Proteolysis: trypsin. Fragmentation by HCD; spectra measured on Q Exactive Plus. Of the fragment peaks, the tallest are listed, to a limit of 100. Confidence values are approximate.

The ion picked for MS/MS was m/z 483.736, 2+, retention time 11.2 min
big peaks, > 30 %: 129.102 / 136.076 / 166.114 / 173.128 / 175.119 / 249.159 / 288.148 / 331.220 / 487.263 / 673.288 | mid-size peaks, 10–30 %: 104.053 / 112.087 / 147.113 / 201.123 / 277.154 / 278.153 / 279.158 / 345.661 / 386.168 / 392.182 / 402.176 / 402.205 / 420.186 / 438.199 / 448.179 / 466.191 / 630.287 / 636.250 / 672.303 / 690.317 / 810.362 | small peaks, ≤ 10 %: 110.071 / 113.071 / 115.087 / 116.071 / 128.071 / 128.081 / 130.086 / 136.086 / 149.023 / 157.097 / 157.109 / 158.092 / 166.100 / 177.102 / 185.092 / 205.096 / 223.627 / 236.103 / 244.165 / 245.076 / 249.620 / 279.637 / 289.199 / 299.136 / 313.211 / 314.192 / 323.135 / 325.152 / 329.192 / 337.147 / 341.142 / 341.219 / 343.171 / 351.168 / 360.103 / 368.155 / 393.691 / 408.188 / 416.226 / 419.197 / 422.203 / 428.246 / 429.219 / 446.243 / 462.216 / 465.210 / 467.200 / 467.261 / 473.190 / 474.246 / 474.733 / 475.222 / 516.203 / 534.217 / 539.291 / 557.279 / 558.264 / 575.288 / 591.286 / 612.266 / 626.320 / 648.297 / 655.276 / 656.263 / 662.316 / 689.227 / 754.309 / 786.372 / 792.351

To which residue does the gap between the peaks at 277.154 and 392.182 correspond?
The residue matching the gap of 115.028 is aspartate (D), residue mass 115.027.

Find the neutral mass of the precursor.
965.457 Da, which is the difference m/z − 1.00728 multiplied by 2.

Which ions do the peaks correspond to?
112.087 [imm. R-NH3]; 136.076 [imm. Y]; 157.109 [y1-H2O]; 158.092 [y1-NH3]; 175.119 [y1]; 245.076 [internal-DE]; 249.159 [a2]; 277.154 [b2]; 279.637 [y4-NH3^2]; 288.148 [y4^2]; 313.211 [y2-H2O]; 314.192 [y2-NH3]; 331.220 [y2]; 337.147 [y5-NH3^2]; 345.661 [y5^2]; 360.103 [internal-DED]; 392.182 [b3]; 393.691 [y6-NH3^2]; 402.205 [y6^2]; 429.219 [y3-NH3]; 446.243 [y3]; 473.190 [internal-IDED]; 474.733 [precursor-H2O^2]; 475.222 [precursor-NH3^2]; 516.203 [internal-DEDR]; 557.279 [y4-H2O]; 558.264 [y4-NH3]; 575.288 [y4]; 636.250 [b5]; 672.303 [y5-H2O]; 673.288 [y5-NH3]; 690.317 [y5]; 786.372 [y6-NH3]; 792.351 [b6]

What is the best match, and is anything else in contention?
YIDEDRR [high]

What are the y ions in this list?
y1, y2, y3, y4, y5 and y6.

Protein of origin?
Vacuolar protein sorting-associated protein 11 homolog (Mp_3g04110, A0AAF6AX99), residues 856 to 862 (shared; other genes: 1).